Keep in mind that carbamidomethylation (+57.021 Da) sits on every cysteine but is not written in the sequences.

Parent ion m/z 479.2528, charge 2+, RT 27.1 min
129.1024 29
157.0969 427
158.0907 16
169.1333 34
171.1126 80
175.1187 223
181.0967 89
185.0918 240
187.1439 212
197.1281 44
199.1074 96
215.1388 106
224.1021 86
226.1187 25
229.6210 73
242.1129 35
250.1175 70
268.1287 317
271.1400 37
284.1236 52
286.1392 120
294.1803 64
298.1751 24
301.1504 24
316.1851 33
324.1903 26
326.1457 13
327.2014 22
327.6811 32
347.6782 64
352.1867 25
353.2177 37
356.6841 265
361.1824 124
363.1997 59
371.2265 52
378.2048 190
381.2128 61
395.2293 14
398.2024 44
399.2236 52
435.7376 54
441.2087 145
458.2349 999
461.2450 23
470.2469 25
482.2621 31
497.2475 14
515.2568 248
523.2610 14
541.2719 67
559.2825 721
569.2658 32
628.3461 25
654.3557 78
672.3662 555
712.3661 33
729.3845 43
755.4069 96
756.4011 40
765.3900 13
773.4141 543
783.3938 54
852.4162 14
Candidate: SPTLTPGER [0.99]
Chemical formula: C40H68N12O15
Theoretical neutral mass: 956.4927 Da
Explained intensity: 80%
Organism: Homo sapiens
Neutral mass: 956.491 Da
Fragment ions: y(1) (175.1187); y(3) (361.1824); y(4) (458.2349); y(4)++ (229.6210); y(5) (559.2825); y(6) (672.3662); y(7) (773.4141); y(8)++ (435.7376); b(2) (185.0918); b(3) (286.1392); b(4) (399.2236); b(8) (783.3938); y(1)-NH3 (158.0907); y(4)-NH3 (441.2087); y(5)-H2O (541.2719); y(5)-H2O++ (271.1400); y(6)-H2O++ (327.6811); y(7)-H2O (755.4069); y(7)-H2O++ (378.2048); b(3)-H2O (268.1287); b(4)-H2O (381.2128); b(5)-H2O (482.2621); a(2) (157.0969); a(4) (371.2265); parent-H2O++ (470.2469); internal PT-CO (171.1126); internal PT-H2O (181.0967); internal TL-CO (187.1439); internal TL-H2O (197.1281); internal PT (199.1074); internal TL (215.1388); internal PGE (284.1236); internal TLT-H2O (298.1751); internal TLT (316.1851)

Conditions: Sample from Homo sapiens. Fragmentation was carried out by HCD.